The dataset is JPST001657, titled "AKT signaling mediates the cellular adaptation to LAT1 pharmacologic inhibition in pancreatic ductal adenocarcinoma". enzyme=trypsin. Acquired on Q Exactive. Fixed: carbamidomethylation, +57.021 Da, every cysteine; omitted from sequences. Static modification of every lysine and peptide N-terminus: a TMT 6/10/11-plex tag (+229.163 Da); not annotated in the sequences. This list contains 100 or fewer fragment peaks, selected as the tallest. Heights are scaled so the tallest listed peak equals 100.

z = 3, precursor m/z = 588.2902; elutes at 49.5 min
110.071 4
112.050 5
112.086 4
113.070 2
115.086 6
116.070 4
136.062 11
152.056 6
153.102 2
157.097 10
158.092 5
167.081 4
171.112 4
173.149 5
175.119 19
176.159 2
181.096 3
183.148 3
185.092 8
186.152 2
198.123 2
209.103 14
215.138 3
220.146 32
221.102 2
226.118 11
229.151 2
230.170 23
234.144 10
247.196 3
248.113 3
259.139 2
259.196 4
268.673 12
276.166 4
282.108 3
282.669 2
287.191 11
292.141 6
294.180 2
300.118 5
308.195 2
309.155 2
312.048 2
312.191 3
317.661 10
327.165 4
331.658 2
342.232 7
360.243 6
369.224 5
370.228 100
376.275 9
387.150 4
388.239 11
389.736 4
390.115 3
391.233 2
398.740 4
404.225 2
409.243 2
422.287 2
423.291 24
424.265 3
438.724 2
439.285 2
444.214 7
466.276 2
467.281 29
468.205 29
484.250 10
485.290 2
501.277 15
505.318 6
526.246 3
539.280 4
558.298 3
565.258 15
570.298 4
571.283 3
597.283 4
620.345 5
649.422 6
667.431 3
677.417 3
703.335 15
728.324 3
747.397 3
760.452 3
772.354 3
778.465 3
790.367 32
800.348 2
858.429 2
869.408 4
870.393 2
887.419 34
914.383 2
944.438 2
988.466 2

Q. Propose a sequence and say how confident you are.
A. GT(ph)PPLTPSDSPQTR (0.99)

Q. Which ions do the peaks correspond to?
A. 175.119 is y1, 276.166 is y2, 404.225 is y3, 501.277 is y4, 703.335 is y6, 790.367 is y7, 887.419 is y8, 444.214 is y8^2, 988.466 is y9, 287.191 is b1, 468.205 is b2, 565.258 is b3, 158.092 is y1-NH3, 259.139 is y2-NH3, 484.250 is y4-NH3, 570.298 is y5-H2O, 571.283 is y5-NH3, 772.354 is y7-H2O, 869.408 is y8-H2O, 870.393 is y8-NH3, 370.228 is b2-H3PO4, 467.281 is b3-H3PO4, 677.417 is b5-H3PO4, 778.465 is b6-H3PO4, 858.429 is b6-H2O, 259.196 is a1, 157.097 is int(PS-CO), 167.081 is int(PS-H2O), 185.092 is int(PS), 198.123 is int(PQ-CO), 215.138 is int(LT), 226.118 is int(PQ), 282.108 is int(PSD-H2O), 294.180 is int(PLT-H2O), 300.118 is int(PSD), 308.195 is int(PPL), 309.155 is int(PQT-H2O), 312.191 is int(PLT), 327.165 is int(PQT), 387.150 is int(PSDS), 409.243 is int(PPLT), 112.086 is imm. R-NH3, 230.170 is tag ion

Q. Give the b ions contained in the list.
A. b1, b2 and b3.

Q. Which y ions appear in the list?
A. y1, y2, y3, y4, y6, y7, y8 and y9.